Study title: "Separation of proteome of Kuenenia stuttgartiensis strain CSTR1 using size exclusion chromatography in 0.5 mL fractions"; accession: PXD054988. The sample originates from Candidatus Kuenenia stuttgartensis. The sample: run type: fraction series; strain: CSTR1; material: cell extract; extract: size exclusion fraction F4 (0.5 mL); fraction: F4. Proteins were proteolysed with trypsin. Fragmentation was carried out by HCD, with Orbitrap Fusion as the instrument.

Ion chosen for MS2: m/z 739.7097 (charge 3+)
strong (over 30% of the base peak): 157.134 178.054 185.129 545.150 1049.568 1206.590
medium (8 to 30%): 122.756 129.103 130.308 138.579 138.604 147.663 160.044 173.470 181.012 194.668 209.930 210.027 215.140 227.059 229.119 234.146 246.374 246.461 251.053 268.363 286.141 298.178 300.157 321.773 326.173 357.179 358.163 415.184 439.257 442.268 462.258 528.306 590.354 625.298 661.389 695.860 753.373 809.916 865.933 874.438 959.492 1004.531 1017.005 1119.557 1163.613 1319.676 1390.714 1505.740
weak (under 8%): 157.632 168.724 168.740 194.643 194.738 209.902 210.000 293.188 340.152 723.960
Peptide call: AIDGIELDALSDDDLAKEVSK
Confidence: high, 99%
Next best: none in contention
Mods: none
Formula: C94H157N23O38
Theoretical neutral mass: 2216.1060 Da
Error: +0.6 ppm
Bond coverage: 15 of 20
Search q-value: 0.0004
Neutral mass: 2216.107 Da
Ion assignments: 234.146 (y_2) | 462.258 (y_4) | 590.354 (y_5) | 661.389 (y_6) | 1004.531 (y_9) | 1119.557 (y_10) | 1206.590 (y_11) | 1319.676 (y_12) | 1390.714 (y_13) | 695.860 (y_13 2+) | 1505.740 (y_14) | 753.373 (y_14 2+) | 809.916 (y_15 2+) | 874.438 (y_16 2+) | 959.492 (y_18 2+) | 1017.005 (y_19 2+) | 185.129 (b_2) | 300.157 (b_3) | 357.179 (b_4) | 129.103 (y_1-H2O) | 157.134 (a_2) | 229.119 (internal ID) | 286.141 (internal IDG) | 340.152 (internal ELD-H2O) | 358.163 (internal ELD) | 415.184 (internal DGIE) | 442.268 (internal LAKE)